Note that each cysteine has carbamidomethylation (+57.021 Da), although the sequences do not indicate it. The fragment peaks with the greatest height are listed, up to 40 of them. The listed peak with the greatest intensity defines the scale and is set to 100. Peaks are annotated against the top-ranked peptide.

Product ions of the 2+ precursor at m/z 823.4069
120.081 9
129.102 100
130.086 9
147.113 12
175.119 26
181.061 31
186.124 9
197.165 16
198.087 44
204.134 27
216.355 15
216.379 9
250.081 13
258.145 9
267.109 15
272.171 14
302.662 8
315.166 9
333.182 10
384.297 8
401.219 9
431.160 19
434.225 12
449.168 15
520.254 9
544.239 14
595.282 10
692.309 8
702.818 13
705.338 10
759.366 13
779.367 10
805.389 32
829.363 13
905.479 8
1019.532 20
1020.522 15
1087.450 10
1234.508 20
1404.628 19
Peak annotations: y(1)+ +K = 147.11, y(2)+ +G = 204.13, y(3)+ +E = 333.18, y(4)+ +T = 434.23, y(6)+ +EE = 692.31, y(7)+ +H = 829.36, y(9)+ +EE = 1087.45, y(9)++ = 544.24, y(10)+ +F = 1234.51, y(12)+ +GL = 1404.63, y(12)++ = 702.82, y(13)++ +I = 759.37, y(1)-H2O+ = 129.10, y(1)-NH3+ = 130.09, y(2)-H2O+ = 186.12, y(3)-H2O+ = 315.17, imm(F) = 120.08
Best hit: KIGLFEEHEETEGK (99%)
Modifications: none
Formula: C72H112N18O26
Bonds covered: 10 of 13
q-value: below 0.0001
Taxon: Echinococcus multilocularis
Observed mass: 1644.799 Da
Order not shown by the fragments: G3-L4

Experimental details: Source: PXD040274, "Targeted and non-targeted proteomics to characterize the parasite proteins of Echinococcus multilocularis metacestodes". The sample derives from Echinococcus multilocularis. The sample: material: metacestode vesicle tissue; method: nanoLC C18, Q Exactive, data-dependent label-free. The proteins were cleaved with trypsin. The data were collected using HCD fragmentation.